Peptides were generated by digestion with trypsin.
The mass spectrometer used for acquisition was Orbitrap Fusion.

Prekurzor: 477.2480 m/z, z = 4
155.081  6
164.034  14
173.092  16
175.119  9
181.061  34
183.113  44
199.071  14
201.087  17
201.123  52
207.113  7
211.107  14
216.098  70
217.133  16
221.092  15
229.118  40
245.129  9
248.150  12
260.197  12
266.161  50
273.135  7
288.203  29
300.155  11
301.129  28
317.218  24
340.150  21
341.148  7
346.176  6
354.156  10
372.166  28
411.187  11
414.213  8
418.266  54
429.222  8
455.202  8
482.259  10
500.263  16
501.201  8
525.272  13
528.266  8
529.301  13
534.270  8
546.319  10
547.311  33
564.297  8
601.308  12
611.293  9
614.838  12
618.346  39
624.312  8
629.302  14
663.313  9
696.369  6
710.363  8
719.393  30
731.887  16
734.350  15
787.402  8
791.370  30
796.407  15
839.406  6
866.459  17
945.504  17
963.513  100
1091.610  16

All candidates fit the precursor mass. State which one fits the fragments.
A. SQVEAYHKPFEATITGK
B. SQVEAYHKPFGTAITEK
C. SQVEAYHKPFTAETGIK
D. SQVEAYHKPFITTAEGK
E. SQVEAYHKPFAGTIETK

Answer: C, SQVEAYHKPFTAETGIK. Count the b and y ions that match: 13 for A, 12 for B, 16 for C, 14 for D and 12 for E.

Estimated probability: 0.99
Assigned peaks: 155.081: int TA-H2O, 173.092: int TA, 199.071: b2-NH3, 201.087: int EA, 201.123: y4-NH3^2, 211.107: int VE-H2O, 216.098: b2, 217.133: int PF-CO, 229.118: int VE, 245.129: int PF, 260.197: y2, 266.161: int HK, 273.135: int YH-CO, 300.155: int VEA, 301.129: int YH, 317.218: y3, 346.176: int PFT, 372.166: int AYH, 418.266: y4, 429.222: int YHK, 482.259: y9^2, 500.263: int AYHK, 529.301: y5-H2O, 547.311: y5, 564.297: y15^3, 614.838: y11^2, 618.346: y6, 696.369: y12^2, 719.393: y7, 731.887: y13^2, 787.402: y14-H2O^2, 796.407: y14^2, 866.459: y8, 945.504: y9-H2O, 963.513: y9, 1091.610: y10